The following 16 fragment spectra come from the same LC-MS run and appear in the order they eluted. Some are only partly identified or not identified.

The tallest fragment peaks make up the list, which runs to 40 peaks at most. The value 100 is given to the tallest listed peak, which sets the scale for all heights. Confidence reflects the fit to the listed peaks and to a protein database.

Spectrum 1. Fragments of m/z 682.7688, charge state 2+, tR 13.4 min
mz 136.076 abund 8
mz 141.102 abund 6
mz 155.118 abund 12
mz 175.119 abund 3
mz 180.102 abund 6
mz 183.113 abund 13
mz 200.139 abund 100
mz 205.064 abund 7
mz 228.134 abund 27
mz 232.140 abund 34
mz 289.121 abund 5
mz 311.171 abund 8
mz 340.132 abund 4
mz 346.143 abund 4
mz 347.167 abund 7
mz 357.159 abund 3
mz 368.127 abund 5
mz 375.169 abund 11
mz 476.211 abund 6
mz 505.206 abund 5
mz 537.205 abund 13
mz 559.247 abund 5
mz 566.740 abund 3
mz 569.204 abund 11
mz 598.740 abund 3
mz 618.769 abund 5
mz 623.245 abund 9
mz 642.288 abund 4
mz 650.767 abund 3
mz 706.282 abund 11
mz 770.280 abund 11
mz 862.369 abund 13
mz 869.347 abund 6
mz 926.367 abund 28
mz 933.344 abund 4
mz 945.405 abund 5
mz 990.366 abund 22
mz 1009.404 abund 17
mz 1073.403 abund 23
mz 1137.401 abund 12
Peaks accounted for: {"175.12": "y1 +R", "232.14": "y2 +G", "347.17": "y3 +D", "476.21": "y4 +E", "770.28": "y6 +M[Dioxidation]M", "933.34": "y7 +Y", "990.37": "y8 +G", "1137.40": "y9 +M[Oxidation]", "569.20": "y9^2", "228.13": "b2 +NI", "375.17": "b3 +M[Oxidation]", "1073.40": "y9-CH4SO", "537.21": "y9-CH4SO^2", "311.17": "b3-CH4SO", "357.16": "b3-H2O", "200.14": "a2", "650.77": "precursor-CH4SO^2", "205.06": "internal M[Oxidation]G", "368.13": "internal M[Oxidation]GY", "136.08": "imm Y"}
Putative peptide: NIM[Oxidation]GYM[Dioxidation]MEDGR
P(correct): 0.50
Alternatives: NIM[Oxidation]GYMM[Dioxidation]EDGR, probability 0.35
The fragments leave the site open.

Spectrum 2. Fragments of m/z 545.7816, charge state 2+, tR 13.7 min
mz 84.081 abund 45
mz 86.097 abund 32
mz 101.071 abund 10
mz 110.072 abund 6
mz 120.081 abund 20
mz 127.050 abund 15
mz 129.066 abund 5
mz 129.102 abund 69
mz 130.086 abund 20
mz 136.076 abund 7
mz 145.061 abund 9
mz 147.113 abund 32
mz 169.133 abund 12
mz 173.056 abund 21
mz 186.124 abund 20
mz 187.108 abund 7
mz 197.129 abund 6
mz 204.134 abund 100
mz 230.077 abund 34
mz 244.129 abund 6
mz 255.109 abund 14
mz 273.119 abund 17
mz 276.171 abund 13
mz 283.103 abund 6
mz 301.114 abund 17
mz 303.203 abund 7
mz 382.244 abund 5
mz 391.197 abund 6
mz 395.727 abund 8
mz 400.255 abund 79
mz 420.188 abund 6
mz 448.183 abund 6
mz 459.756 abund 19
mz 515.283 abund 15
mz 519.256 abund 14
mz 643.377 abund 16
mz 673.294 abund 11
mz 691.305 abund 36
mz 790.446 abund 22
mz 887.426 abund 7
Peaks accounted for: {"147.11": "y1 +K", "204.13": "y2 +G", "303.20": "y3 +V", "400.26": "y4 +P", "515.28": "y5 +D", "643.38": "y6 +K", "790.45": "y7 +F", "395.73": "y7^2", "459.76": "y9^2 +GA", "173.06": "b2 +GD", "230.08": "b3 +G", "301.11": "b4 +A", "448.18": "b5 +F", "691.31": "b7 +KD", "887.43": "b9 +PV", "129.10": "y1-H2O", "130.09": "y1-NH3", "186.12": "y2-H2O", "187.11": "y2-NH3", "382.24": "y4-H2O", "283.10": "b4-H2O", "673.29": "b7-H2O", "145.06": "a2", "273.12": "a4", "420.19": "a5", "101.07": "internal GA-CO", "129.07": "internal GA", "169.13": "internal PV-CO", "197.13": "internal PV", "244.13": "internal KD", "276.17": "internal FK", "391.20": "internal FKD", "84.08": "imm K-NH3", "120.08": "imm F"}
Putative peptide: GDGAFKDPVGK
P(correct): 0.99

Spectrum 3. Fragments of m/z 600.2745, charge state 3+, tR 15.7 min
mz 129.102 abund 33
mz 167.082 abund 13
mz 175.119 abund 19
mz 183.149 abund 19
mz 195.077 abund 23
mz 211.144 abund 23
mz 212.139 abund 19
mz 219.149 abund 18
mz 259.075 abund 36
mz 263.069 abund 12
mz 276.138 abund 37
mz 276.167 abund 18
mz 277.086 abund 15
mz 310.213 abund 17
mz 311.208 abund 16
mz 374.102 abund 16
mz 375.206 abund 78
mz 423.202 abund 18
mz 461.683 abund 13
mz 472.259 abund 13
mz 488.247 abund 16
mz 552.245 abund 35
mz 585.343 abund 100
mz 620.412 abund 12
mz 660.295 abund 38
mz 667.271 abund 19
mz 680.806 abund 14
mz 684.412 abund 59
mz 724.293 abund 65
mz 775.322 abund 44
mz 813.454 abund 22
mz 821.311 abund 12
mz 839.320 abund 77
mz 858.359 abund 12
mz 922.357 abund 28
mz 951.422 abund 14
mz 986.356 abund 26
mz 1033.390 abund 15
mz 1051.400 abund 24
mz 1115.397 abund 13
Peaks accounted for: {"175.12": "y1 +R", "276.17": "y2 +T", "986.36": "y8", "1115.40": "y9 +E", "276.14": "b2 +M[Oxidation]K", "375.21": "b3 +V", "472.26": "b4 +P", "585.34": "b5 +L", "684.41": "b6 +V", "813.45": "b7 +E", "680.81": "b12^2", "212.14": "b2-CH4SO", "311.21": "b3-CH4SO", "620.41": "b6-CH4SO", "310.21": "internal VPL"}
Putative peptide: M[Oxidation]KVPLVEMDGDEM[Dioxidation]TR
P(correct): 0.65
Alternatives: M[Oxidation]KVPLVEM[Dioxidation]DGDEMTR, probability 0.25
The fragments leave the site open.

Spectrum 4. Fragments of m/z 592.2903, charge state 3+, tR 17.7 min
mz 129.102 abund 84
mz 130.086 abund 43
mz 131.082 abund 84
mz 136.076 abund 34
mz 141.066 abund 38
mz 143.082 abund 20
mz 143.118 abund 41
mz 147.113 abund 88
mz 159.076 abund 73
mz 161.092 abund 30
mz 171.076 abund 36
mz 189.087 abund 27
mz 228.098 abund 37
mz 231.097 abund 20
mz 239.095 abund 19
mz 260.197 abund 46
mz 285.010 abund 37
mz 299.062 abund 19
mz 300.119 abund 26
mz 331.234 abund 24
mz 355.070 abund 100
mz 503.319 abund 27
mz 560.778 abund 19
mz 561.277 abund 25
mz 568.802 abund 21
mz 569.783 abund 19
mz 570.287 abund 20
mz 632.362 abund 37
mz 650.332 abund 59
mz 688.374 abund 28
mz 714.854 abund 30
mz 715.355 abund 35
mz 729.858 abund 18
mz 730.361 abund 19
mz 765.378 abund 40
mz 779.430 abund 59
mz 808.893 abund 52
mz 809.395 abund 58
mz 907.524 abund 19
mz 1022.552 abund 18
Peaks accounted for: {"147.11": "y1 +K", "260.20": "y2 +I", "331.23": "y3 +A", "503.32": "y5 +TA", "632.36": "y6 +E", "779.43": "y7 +F", "907.52": "y8 +K", "1022.55": "y9 +D", "568.80": "y10^2 +N", "650.33": "y11^2 +Y", "714.85": "y12^2 +E", "765.38": "y13^2 +T", "808.89": "y14^2 +S", "159.08": "b2 +GT", "129.10": "y1-H2O", "130.09": "y1-NH3", "141.07": "b2-H2O", "228.10": "b3-H2O", "131.08": "a2", "143.08": "internal AA", "161.09": "internal TS-CO", "171.08": "internal TS-H2O", "189.09": "internal TS", "231.10": "internal TE", "136.08": "imm Y", "715.36": "y12^2 13C", "809.40": "y14^2 13C"}
Putative peptide: GTSTEYNDKFETAAIK
P(correct): 0.99

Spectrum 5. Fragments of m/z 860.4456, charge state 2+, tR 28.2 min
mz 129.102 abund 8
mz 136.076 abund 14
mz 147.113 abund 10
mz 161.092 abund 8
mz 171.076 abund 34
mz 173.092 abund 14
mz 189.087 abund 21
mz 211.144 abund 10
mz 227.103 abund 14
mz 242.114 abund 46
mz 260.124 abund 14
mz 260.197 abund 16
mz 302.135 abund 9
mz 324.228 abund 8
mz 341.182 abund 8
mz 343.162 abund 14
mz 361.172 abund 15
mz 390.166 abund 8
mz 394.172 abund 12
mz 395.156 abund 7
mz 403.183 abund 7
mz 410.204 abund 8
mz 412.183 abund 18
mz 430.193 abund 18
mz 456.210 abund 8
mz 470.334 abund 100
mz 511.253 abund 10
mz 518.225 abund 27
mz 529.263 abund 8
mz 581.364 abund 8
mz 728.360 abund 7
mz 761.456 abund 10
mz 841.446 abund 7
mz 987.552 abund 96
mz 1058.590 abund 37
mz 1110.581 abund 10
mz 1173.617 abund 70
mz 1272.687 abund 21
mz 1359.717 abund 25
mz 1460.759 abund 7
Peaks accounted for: {"147.11": "y1 +K", "260.20": "y2 +L", "470.33": "y4 +PI", "761.46": "y6 +YQ", "987.55": "y8 +PE", "1058.59": "y9 +A", "1173.62": "y10 +D", "1272.69": "y11 +V", "1359.72": "y12 +S", "1460.76": "y13 +T", "189.09": "b2 +ST", "260.12": "b3 +A", "361.17": "b4 +T", "129.10": "y1-H2O", "581.36": "y5-NH3", "171.08": "b2-H2O", "242.11": "b3-H2O", "343.16": "b4-H2O", "430.19": "b5-H2O", "529.26": "b6-H2O", "161.09": "a2", "173.09": "internal TA", "211.14": "internal PI", "227.10": "internal PE", "302.14": "internal SVD", "324.23": "internal PIL", "390.17": "internal PEY", "403.18": "internal TSVD", "518.23": "internal PEYQ", "728.36": "internal PEYQPI", "136.08": "imm Y"}
Putative peptide: STATSVDAPEYQPILK
P(correct): 0.99

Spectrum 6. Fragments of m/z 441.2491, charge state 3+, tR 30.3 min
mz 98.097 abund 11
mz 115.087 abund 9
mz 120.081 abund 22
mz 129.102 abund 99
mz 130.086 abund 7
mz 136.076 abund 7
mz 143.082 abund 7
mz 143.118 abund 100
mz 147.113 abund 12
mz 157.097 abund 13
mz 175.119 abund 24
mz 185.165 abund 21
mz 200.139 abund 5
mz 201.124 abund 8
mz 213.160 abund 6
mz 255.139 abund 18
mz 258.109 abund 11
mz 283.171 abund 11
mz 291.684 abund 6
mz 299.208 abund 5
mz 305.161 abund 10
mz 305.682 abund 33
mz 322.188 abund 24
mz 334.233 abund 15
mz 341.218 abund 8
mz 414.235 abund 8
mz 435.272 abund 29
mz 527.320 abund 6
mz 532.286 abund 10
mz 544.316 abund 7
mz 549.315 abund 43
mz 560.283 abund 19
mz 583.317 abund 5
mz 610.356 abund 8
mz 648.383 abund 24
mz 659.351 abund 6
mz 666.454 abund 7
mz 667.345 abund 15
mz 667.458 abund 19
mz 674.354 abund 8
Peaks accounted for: {"175.12": "y1 +R", "322.19": "y2 +F", "435.27": "y3 +I", "549.32": "y4 +N", "648.38": "y5 +V", "299.21": "b2 +[Carbamidomethyl]-LK", "414.24": "b3 +D", "527.32": "b4 +I", "674.35": "b5 +M[Oxidation]", "305.16": "y2-NH3", "532.29": "y4-NH3", "610.36": "b5-CH4SO", "143.12": "a1", "120.08": "imm F"}
Putative peptide: [Carbamidomethyl]-LKDIM[Oxidation]VNIFR
P(correct): 0.35
Alternatives: LK[Carbamidomethyl]DIM[Oxidation]VNIFR, probability 0.35
The fragments leave the site open.

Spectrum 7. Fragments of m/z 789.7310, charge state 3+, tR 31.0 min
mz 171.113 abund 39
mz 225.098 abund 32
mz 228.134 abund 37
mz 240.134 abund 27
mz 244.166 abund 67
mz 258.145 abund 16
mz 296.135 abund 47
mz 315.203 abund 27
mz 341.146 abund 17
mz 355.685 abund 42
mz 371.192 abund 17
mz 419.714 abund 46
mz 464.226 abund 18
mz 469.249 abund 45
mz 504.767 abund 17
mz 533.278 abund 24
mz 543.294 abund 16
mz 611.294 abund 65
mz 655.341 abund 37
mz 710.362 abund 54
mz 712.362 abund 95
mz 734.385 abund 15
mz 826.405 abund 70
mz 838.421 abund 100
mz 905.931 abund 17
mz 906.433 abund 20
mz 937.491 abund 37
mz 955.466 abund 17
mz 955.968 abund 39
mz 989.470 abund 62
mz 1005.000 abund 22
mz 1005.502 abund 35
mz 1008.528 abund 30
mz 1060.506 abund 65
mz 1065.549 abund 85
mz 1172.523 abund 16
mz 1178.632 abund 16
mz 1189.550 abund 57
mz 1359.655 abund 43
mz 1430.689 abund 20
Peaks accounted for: {"244.17": "y2 +PK", "315.20": "y3 +A", "655.34": "y6 +PQD", "712.36": "y7 +G", "826.41": "y8 +N", "989.47": "y9 +Y", "1060.51": "y10 +A", "1189.55": "y11 +E", "1359.66": "y13 +GI", "1430.69": "y14 +A", "225.10": "b2 +SH", "296.14": "b3 +A", "464.23": "b5 +PA", "611.29": "b6 +F", "710.36": "b7 +V", "355.69": "b7^2", "838.42": "b8 +Q", "419.71": "b8^2", "937.49": "b9 +V", "469.25": "b9^2", "1008.53": "b10 +A", "504.77": "b10^2", "1065.55": "b11 +G", "533.28": "b11^2", "1178.63": "b12 +I", "1172.52": "y11-NH3", "171.11": "internal VA", "228.13": "internal VQ", "240.13": "internal APA", "341.15": "internal PQD", "371.19": "internal AGIE", "543.29": "internal PAFVQ"}
Putative peptide: SHAPAFVQVAGIEAYNGPQDAPK
P(correct): 0.99

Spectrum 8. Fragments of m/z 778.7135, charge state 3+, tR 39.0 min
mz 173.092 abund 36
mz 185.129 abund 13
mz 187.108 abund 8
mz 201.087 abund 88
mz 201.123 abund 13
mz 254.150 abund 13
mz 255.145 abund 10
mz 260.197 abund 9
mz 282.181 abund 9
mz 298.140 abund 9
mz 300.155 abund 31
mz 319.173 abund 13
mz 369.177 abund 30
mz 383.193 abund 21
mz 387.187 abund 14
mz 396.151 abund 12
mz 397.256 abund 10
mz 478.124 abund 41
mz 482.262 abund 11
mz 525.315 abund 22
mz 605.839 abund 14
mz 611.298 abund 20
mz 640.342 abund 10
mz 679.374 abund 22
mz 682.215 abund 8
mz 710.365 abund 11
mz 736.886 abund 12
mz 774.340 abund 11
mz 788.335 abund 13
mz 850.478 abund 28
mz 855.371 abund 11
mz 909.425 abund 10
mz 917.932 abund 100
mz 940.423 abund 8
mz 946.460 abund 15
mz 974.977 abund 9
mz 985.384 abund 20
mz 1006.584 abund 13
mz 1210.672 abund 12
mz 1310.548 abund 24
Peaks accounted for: {"260.20": "y2 +IK", "397.26": "y3 +H", "525.32": "y4 +Q", "640.34": "y5 +D", "850.48": "y7 +PI", "1006.58": "y8 +R", "1210.67": "y10 +GF", "605.84": "y10^2", "679.37": "y11^2 +F", "736.89": "y12^2 +D", "917.93": "y16^2", "201.09": "b2 +AE", "300.16": "b3 +V", "387.19": "b4 +S", "909.43": "y16-NH3^2", "369.18": "b4-H2O", "482.26": "b5-H2O", "1310.55": "b13-H2O", "173.09": "a2", "187.11": "internal VS", "201.12": "internal SL", "478.12": "internal PGGC[Trioxidation]D"}
Putative peptide: AEVSLPGGC[Trioxidation]DFGFRPIDQHIK
P(correct): 0.85

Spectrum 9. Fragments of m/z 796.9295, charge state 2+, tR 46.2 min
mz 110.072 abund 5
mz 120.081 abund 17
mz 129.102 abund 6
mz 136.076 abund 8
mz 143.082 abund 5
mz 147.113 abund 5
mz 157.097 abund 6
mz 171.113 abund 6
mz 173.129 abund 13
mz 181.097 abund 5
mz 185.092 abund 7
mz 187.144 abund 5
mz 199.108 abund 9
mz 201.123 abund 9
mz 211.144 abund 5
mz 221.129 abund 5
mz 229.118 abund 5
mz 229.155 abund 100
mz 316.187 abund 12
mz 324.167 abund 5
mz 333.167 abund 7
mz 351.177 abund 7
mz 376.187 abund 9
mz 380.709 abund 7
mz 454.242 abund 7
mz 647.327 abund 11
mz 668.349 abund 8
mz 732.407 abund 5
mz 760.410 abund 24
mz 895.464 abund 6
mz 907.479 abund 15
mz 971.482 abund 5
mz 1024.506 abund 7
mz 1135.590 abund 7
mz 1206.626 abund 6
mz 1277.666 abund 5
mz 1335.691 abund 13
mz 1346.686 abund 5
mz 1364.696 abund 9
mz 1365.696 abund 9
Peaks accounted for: {"229.16": "y2 +PL", "316.19": "y3 +S", "351.18": "b3 +HVN", "647.33": "b6 +PQA", "760.41": "b7 +I", "380.71": "b7^2", "907.48": "b8 +F", "454.24": "b8^2", "1135.59": "b10 +ID", "1206.63": "b11 +A", "1277.67": "b12 +A", "1364.70": "b13 +S", "211.14": "y2-H2O", "333.17": "b3-H2O", "1346.69": "b13-H2O", "143.08": "internal AA", "157.10": "internal SP-CO", "185.09": "internal SP", "201.12": "internal ID-CO", "229.12": "internal ID", "376.19": "internal FID", "110.07": "imm H", "120.08": "imm F", "1365.70": "b13 13C"}
Putative peptide: HVNPQAIFIDAASPL
P(correct): 0.99

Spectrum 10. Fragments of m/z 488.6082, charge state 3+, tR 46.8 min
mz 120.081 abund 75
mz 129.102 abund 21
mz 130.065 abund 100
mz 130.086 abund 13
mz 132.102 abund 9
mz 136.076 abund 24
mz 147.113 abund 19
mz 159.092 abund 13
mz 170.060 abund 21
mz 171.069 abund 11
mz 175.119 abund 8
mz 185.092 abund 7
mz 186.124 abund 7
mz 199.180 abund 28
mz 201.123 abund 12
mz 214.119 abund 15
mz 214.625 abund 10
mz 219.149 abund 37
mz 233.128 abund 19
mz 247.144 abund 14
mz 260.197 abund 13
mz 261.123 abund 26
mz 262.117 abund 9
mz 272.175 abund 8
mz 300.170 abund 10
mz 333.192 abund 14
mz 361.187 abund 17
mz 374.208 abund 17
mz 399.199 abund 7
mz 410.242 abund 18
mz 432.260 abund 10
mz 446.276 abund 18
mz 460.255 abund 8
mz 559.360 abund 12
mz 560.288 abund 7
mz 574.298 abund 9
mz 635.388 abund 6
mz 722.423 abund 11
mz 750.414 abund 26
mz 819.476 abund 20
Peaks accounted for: {"147.11": "y1 +K", "260.20": "y2 +L", "446.28": "y3 +W", "559.36": "y4 +I", "722.42": "y5 +Y", "819.48": "y6 +P", "410.24": "y6^2", "247.14": "b2 +VF", "361.19": "b4 +GG", "460.26": "b5 +V", "574.30": "b6 +N", "129.10": "y1-H2O", "130.09": "y1-NH3", "219.15": "a2", "333.19": "a4", "432.26": "a5", "186.12": "internal VN-CO", "214.12": "internal VN", "233.13": "internal PY-CO", "261.12": "internal PY", "262.12": "internal FGG", "272.18": "internal IW-CO", "300.17": "internal IW", "374.21": "internal PYI", "560.29": "internal PYIW", "120.08": "imm F", "136.08": "imm Y", "159.09": "imm W"}
Putative peptide: VFGGVNAPYIWLK
P(correct): 0.99

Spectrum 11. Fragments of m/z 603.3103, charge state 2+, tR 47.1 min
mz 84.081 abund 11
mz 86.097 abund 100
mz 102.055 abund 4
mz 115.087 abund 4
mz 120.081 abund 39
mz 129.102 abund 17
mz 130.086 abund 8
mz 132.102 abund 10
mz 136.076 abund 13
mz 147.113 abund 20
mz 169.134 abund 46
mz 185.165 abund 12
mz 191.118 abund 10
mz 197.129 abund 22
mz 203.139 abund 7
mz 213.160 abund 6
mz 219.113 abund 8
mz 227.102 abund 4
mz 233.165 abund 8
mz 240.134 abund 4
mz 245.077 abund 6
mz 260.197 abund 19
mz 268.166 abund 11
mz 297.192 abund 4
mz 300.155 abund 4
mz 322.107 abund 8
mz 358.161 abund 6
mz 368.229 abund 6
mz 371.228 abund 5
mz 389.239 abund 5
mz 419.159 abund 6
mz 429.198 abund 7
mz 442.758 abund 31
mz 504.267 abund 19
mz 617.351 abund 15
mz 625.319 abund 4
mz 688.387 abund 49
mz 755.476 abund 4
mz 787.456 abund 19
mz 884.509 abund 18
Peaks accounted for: {"147.11": "y1 +K", "260.20": "y2 +L", "389.24": "y3 +E", "504.27": "y4 +D", "617.35": "y5 +L", "688.39": "y6 +A", "787.46": "y7 +V", "884.51": "y8 +P", "442.76": "y8^2", "322.11": "b3 +GC[Trioxidation]L", "419.16": "b4 +P", "129.10": "y1-H2O", "130.09": "y1-NH3", "371.23": "y3-H2O", "169.13": "internal PV-CO", "197.13": "internal PV", "245.08": "internal DE", "268.17": "internal PVA", "300.16": "internal ALD", "358.16": "internal LDE", "429.20": "internal ALDE", "625.32": "internal PVALDE", "84.08": "imm K-NH3", "86.10": "imm L/I", "102.06": "imm E"}
Putative peptide: GC[Trioxidation]LPVALDELK
P(correct): 0.85

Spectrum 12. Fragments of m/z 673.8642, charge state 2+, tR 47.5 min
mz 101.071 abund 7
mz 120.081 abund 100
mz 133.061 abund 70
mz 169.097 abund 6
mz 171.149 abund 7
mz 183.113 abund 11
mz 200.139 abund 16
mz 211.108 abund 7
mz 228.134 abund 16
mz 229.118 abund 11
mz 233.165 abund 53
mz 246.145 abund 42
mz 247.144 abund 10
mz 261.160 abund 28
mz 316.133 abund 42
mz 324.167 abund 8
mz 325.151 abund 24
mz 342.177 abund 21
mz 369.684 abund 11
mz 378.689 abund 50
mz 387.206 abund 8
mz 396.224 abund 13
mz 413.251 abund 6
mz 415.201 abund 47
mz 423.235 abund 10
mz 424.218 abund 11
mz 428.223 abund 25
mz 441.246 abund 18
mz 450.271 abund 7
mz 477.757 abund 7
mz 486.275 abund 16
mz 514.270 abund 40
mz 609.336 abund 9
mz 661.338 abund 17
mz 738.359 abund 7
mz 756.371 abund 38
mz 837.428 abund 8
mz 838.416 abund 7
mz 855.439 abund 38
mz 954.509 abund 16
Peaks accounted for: {"133.06": "y1 +N", "246.15": "y2 +I", "228.13": "b2 +QV", "342.18": "b3 +N", "441.25": "b4 +V", "609.34": "b6 +PA", "756.37": "b7 +M[Oxidation]", "855.44": "b8 +V", "954.51": "b9 +V", "229.12": "y2-NH3", "211.11": "b2-NH3", "324.17": "b3-H2O", "325.15": "b3-NH3", "423.24": "b4-H2O", "424.22": "b4-NH3", "738.36": "b7-H2O", "837.43": "b8-H2O", "838.42": "b8-NH3", "101.07": "a1", "200.14": "a2", "413.25": "a4", "169.10": "internal PA", "233.17": "internal FI-CO", "247.14": "internal VF", "261.16": "internal FI", "316.13": "internal PAM[Oxidation]", "415.20": "internal VPAM[Oxidation]", "514.27": "internal PAM[Oxidation]VV", "661.34": "internal PAM[Oxidation]VVF", "120.08": "imm F"}
Putative peptide: QVNVPAM[Oxidation]VVFIN
P(correct): 0.99

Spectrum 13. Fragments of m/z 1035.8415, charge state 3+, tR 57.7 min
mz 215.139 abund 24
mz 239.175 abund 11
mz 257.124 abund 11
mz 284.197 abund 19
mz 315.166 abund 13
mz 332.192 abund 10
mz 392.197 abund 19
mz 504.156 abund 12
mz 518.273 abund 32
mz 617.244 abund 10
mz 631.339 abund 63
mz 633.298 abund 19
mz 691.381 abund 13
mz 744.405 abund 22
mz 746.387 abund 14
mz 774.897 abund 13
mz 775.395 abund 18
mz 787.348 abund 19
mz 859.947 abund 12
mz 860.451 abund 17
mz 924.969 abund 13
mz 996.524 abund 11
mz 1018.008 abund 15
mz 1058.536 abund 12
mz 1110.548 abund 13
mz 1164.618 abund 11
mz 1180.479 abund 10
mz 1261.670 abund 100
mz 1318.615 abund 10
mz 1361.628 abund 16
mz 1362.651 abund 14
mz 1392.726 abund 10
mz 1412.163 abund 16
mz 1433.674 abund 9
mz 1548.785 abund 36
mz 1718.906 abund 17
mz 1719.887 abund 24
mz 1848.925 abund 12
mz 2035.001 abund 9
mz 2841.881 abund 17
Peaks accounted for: {"332.19": "y3 +QGK", "518.27": "y4 +W", "633.30": "y5 +D", "746.39": "y6 +I", "996.52": "y8 +HL", "1164.62": "y10 +PA", "1261.67": "y11 +P", "631.34": "y11^2", "1548.79": "y14 +GTE", "774.90": "y14^2", "859.95": "y16^2 +GI", "1110.55": "y19^2 +WWE", "284.20": "b3 +VAL", "787.35": "b8", "315.17": "y3-NH3", "215.14": "internal LT", "775.40": "y14^2 13C", "860.45": "y16^2 13C"}
Putative peptide: VALTDDGDVWWEGIGTEPPAHLIDWQGK
P(correct): 0.90

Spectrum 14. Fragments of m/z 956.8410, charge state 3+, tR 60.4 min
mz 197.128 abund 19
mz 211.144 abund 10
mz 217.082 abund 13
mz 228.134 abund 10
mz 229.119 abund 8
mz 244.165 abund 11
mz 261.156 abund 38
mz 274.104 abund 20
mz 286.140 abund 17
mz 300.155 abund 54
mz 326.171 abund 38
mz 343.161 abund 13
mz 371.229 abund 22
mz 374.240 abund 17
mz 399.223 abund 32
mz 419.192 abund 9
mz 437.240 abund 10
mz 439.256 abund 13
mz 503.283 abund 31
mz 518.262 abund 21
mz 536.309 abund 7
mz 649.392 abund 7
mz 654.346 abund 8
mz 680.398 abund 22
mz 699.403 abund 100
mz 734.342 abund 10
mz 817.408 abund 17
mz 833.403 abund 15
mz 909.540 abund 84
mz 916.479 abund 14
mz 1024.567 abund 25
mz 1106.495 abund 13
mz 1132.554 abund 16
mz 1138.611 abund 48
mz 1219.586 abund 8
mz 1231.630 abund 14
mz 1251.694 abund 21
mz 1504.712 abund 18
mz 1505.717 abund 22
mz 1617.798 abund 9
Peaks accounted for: no ion series assigned
Putative peptide: not identified

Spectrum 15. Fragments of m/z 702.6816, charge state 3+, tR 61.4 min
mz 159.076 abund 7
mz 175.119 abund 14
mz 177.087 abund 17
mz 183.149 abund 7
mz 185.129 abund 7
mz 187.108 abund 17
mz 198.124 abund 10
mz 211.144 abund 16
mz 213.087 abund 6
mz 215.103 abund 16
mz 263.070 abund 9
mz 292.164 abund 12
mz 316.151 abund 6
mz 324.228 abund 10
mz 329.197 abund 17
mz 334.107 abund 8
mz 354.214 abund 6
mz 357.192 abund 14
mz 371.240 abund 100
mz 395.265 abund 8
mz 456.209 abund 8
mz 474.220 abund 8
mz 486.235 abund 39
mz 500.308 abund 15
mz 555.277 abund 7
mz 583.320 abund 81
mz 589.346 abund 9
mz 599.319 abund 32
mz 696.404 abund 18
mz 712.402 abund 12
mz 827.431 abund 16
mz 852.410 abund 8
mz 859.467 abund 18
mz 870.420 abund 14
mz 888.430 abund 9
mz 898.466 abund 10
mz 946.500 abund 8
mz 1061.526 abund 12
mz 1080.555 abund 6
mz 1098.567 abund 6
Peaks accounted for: {"175.12": "y1 +R", "371.24": "y3 +PV", "583.32": "y5 +PD", "292.16": "y5^2", "696.40": "y6 +I", "859.47": "y7 +Y", "946.50": "y8 +S", "1061.53": "y9 +D", "357.19": "b2 +[Carbamidomethyl]-IW", "486.24": "b3 +E", "599.32": "b4 +L", "712.40": "b5 +I", "827.43": "b6 +D", "898.47": "b7 +A", "354.21": "y3-NH3", "329.20": "a2", "183.15": "internal IP-CO", "211.14": "internal IP", "213.09": "internal PD", "263.07": "internal M[Oxidation]D", "334.11": "internal DAM[Oxidation]"}
Putative peptide: [Carbamidomethyl]-IWELIDAM[Oxidation]DSYIPDPVR
P(correct): 0.75

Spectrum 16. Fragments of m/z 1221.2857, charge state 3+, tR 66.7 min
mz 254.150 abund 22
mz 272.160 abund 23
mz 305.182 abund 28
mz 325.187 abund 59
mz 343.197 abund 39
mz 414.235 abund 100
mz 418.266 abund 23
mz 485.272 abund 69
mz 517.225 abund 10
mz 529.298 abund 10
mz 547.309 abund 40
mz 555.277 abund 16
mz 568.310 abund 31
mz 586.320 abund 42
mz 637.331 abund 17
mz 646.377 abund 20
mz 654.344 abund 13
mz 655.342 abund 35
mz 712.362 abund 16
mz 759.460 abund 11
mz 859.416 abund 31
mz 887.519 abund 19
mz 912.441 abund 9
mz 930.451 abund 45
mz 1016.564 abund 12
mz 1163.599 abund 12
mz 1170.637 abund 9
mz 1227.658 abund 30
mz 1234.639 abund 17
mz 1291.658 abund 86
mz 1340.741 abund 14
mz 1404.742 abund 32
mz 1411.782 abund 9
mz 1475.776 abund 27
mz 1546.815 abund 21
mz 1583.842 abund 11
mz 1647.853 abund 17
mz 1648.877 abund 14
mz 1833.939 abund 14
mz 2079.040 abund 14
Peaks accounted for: {"305.18": "y3 +TGK", "418.27": "y4 +L", "547.31": "y5 +E", "646.38": "y6 +V", "759.46": "y7 +L", "887.52": "y9 +GA", "1016.56": "y10 +E", "1163.60": "y11 +M[Oxidation]", "1234.64": "y12 +A", "1291.66": "y13 +G", "1404.74": "y14 +I", "1475.78": "y15 +A", "1546.82": "y16 +A", "1647.85": "y17 +T", "1833.94": "y18 +W", "2079.04": "y21 +GST", "272.16": "b2 +[Carbamidomethyl]-IT", "343.20": "b3 +A", "414.24": "b4 +A", "485.27": "b5 +A", "586.32": "b6 +T", "859.42": "b9 +SGE", "930.45": "b10 +A", "529.30": "y5-H2O", "1170.64": "y12-CH4SO", "1227.66": "y13-CH4SO", "637.33": "y13-H2O^2", "1340.74": "y14-CH4SO", "1411.78": "y15-CH4SO", "254.15": "b2-H2O", "325.19": "b3-H2O", "568.31": "b6-H2O", "655.34": "b7-H2O", "712.36": "b8-H2O", "912.44": "b10-H2O", "555.28": "internal PDITQ", "654.34": "internal PDITQV"}
Putative peptide: [Carbamidomethyl]-ITAAATSGEAPDITQVGSTWTAAIGAM[Oxidation]EGALVELTGK
P(correct): 0.75

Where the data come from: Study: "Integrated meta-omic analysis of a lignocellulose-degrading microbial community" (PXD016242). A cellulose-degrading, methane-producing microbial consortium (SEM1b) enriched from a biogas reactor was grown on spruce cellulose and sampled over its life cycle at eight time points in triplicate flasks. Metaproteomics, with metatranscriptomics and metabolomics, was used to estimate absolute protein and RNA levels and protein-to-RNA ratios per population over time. The sample: organism: SEM1b microbial consortium (Ruminiclostridium thermocellum, Coprothermobacter proteolyticus, Methanothermobacter thermautotrophicus and others); material: cells from culture; medium: spruce cellulose medium; time: 38 h. Cleavage enzyme: trypsin. The measurements used Q Exactive as the mass spectrometer and HCD for fragmentation.